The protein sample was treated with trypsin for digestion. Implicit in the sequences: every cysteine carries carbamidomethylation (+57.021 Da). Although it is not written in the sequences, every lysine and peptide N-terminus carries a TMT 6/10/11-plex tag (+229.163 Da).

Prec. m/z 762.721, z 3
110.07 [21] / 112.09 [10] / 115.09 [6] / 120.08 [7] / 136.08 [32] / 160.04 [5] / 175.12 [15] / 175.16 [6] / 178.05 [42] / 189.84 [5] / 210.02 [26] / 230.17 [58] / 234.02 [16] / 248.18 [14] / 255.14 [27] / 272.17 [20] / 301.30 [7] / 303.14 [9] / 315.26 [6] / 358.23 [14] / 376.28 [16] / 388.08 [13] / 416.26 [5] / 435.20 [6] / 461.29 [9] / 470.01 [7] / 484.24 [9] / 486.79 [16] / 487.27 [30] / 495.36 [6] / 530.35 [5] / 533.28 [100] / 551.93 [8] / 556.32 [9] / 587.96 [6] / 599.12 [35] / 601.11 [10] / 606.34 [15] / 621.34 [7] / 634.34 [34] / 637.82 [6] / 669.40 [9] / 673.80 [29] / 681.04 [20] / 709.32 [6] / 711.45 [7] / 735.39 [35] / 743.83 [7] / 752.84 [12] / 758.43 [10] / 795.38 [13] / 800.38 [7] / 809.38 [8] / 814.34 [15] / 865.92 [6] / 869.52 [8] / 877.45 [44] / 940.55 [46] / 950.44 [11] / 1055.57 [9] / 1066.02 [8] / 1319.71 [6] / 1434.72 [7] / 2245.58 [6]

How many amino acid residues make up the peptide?
Length: 18 residues.

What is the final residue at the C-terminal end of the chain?
Arginine (R).

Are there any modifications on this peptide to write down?
Negative.

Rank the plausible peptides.
STDYRDTYDASLLQGVPR
Certainty: secure, 99%

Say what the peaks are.
b3 = 533.28 | whole tag = 230.17 | y9 = 940.55 | y15++ = 877.45 | Y immonium = 136.08 | b9++ = 673.80 | y2-NH3 = 255.14 | y2 = 272.17 | y1 = 175.12 | b11++ = 752.84 | b6-NH3 = 950.44 | R-NH3 immonium = 112.09 | y5 = 556.32 | y10 = 1055.57 | y6 = 669.40 | b6++ = 484.24 | b12++ = 809.38 | y8 = 869.52 | y13 = 1434.72 | b11-H2O++ = 743.83 | b12-H2O++ = 800.38 | DYR internal = 435.20 | b13++ = 865.92 | b10++ = 709.32

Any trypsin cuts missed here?
Count: 1. Location: after R5.

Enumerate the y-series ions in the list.
y1, y2, y5, y6, y8, y9, y10, y13 and y15.

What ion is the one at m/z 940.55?
m/z 940.55 is identified as y9, representing the last 9 residues (ASLLQGVPR), charge 1+.

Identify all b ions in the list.
b3, b6, b9, b10, b11, b12 and b13.